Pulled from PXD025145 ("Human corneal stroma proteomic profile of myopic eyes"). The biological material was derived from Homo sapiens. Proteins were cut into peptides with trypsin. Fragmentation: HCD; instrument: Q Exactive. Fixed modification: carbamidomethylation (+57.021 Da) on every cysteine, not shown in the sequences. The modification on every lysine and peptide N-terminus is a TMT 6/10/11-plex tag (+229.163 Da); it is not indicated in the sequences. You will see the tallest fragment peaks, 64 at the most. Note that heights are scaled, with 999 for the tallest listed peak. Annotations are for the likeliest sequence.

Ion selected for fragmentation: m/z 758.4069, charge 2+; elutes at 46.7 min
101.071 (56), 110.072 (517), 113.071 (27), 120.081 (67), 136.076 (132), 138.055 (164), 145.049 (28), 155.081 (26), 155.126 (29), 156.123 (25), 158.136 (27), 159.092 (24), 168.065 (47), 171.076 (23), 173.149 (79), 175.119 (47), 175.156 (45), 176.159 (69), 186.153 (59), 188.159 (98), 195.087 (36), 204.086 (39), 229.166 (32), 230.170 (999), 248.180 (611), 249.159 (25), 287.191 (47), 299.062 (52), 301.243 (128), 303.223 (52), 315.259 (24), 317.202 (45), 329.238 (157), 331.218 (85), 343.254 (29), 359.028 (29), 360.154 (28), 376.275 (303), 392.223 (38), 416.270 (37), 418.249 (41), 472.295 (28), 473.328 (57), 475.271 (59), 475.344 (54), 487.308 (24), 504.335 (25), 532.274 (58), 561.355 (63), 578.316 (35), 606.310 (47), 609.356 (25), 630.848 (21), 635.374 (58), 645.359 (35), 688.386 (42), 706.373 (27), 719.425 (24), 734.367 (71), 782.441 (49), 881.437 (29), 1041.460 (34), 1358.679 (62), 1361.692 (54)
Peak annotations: y1 +K 376.275 | y2 +V 475.344 | y3 +C 635.374 | y4 +F 782.441 | b1 +T 331.218 | b2 +S 418.249 | b3 +G 475.271 | b4 +M 606.310 | b5 +Q 734.367 | b6 +F 881.437 | b7 +C 1041.460 | a1 303.223 | a4 578.316 | a5 706.373 | imm. Q 101.071 | imm. F 120.081 | intact tag 230.170
Best hit: TSGMQFCVK
ID confidence: 0.99
Modifications: only the fixed ones
Share of listed intensity explained: 38%
Bonds covered: 8 of 8
Residues the ladder does not order: none